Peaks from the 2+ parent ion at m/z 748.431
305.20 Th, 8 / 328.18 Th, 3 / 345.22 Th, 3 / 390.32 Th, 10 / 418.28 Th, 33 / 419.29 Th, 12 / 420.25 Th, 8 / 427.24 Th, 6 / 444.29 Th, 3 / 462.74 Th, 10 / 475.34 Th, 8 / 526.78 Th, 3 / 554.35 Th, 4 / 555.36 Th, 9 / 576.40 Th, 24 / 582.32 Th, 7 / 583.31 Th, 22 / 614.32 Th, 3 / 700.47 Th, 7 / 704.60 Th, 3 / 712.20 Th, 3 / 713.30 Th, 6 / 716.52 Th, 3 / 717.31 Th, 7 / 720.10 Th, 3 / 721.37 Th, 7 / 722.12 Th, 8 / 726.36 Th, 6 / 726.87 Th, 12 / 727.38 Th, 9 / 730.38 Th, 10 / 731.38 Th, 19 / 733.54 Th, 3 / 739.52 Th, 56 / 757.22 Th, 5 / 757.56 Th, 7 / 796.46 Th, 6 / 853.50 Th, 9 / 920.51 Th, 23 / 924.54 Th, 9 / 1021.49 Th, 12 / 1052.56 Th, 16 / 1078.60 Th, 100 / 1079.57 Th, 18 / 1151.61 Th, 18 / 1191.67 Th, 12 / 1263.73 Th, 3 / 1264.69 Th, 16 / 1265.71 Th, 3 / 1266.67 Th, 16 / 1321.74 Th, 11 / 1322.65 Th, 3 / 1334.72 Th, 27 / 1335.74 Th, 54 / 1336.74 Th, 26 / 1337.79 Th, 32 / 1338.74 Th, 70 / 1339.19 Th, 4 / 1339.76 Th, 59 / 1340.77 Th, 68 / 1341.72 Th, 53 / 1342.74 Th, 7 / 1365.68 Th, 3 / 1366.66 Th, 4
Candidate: [+304.2071]-LGTYGGAQVLGR [99%]
Modified residues: a TMTpro tag on the N-terminus; Chemical formula: C60[13C]7H111N17[15N]2O19; Bond coverage: 11 of 11; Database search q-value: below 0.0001; Precursor neutral mass: 1494.847 Da
Marked peaks: 1078.60 [y11+]; 418.28 [b1+]; 576.40 [b3+]; 920.51 [y9+]; 1079.57 [y11+ M+1]; 1151.61 [b9+]; 1264.69 [b10+]; 1052.56 [b8+]; 1021.49 [y10+]; 419.29 [b1+ M+1]; 1321.74 [b11+]; 390.32 [a1+]; 924.54 [b7+]; 555.36 [y5-NH3+]; 853.50 [b6+]; 475.34 [b2+]; 721.37 [b4-H2O+]; 757.56 [y8+]; 700.47 [y7+]; 427.24 [y4-NH3+]; 796.46 [b5+]; 554.35 [y5-H2O+]; 1322.65 [b11+ M+1]; 345.22 [y3+]; 328.18 [y3-NH3+]; 1265.71 [b10+ M+1]; 444.29 [y4+]

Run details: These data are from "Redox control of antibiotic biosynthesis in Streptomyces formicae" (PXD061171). Sample: Streptomyces formicae. Experimental condition: material: whole-cell biomass; medium: SFM agar; time: 5 days growth. Proteolysis was carried out with trypsin. Instrument: Orbitrap Eclipse, CID. Fragment tolerance: 0.5 m/z.